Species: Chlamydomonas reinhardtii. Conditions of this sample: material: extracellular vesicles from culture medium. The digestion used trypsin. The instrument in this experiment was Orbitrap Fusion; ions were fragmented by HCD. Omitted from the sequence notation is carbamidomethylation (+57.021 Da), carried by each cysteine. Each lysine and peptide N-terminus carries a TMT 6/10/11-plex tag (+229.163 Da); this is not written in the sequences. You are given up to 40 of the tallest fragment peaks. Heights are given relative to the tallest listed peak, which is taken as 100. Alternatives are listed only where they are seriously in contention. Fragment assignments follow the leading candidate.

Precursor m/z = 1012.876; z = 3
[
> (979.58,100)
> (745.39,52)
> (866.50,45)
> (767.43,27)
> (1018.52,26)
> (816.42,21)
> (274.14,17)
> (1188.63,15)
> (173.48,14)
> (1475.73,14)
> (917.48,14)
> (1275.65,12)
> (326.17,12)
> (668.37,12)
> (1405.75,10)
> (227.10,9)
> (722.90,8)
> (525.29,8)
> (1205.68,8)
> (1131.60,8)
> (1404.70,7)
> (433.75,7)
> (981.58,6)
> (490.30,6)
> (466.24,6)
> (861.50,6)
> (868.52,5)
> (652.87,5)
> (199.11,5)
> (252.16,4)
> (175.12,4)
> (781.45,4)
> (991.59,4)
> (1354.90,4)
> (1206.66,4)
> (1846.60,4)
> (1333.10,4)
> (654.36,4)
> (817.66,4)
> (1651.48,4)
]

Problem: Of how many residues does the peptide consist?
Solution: Length: 28 residues.

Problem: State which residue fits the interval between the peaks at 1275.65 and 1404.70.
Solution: The difference is 129.05, which corresponds to glutamate (E), residue mass 129.04.

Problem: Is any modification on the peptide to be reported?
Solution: The answer is no.

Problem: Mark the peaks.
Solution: 175.12: y1, 745.39: y7, 816.42: y8, 917.48: y9, 1018.52: y10, 1131.60: y11, 1188.63: y12, 1275.65: y13, 1404.70: y14, 1475.73: y15, 668.37: b4, 767.43: b5, 866.50: b6, 979.58: b7, 1205.68: b9, 199.11: PE-CO internal, 227.10: PE internal, 274.14: TTA internal, 326.17: PEV internal

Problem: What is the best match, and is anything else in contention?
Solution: GAYFVVLPEVTGVAESGLTTAPGSSIER, 99%

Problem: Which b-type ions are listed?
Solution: b4, b5, b6, b7 and b9.

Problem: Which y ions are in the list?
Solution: y1, y7, y8, y9, y10, y11, y12, y13, y14 and y15.